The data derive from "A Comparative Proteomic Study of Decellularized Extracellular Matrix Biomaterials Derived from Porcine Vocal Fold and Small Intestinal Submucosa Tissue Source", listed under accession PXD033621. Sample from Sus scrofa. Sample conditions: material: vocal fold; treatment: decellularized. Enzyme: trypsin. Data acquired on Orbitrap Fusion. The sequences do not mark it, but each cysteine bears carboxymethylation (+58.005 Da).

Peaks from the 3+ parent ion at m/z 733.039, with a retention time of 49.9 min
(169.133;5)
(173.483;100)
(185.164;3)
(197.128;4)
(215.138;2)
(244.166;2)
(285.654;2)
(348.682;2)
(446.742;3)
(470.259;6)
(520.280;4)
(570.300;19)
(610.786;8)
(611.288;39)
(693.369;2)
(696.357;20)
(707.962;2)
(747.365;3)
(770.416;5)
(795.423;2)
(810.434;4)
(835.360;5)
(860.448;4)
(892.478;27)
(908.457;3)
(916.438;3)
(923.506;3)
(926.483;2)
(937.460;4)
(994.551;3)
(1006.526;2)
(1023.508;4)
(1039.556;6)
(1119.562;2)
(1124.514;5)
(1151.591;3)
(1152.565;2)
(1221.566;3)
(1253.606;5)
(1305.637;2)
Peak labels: 244.17 y2; 348.68 y6^2; 446.74 y8^2; 470.26 y4; 520.28 int(PVPEP); 696.36 y6; 795.42 y7; 892.48 y8; 1151.59 y11; 1305.64 b13
Peptide: GEPVSADKYVTSAPVPEPEPK
Confidence: good
Lower-ranked matches: none close
PTMs: none
Monoisotopic mass: 2196.0950 Da
Intensity explained: 22%
Backbone bonds with an ion: 6 of 20
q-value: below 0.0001
Measured neutral mass: 2196.095 Da
Residues whose order the peaks leave open: G1-V10, T11-A13, P16-E17, P18-E19, P20-K21
Likely co-fragmented peptide: VITEYLNAQESAK (2+), giving 747.37 y7; 860.45 y8; 1023.51 y9; 1253.61 y11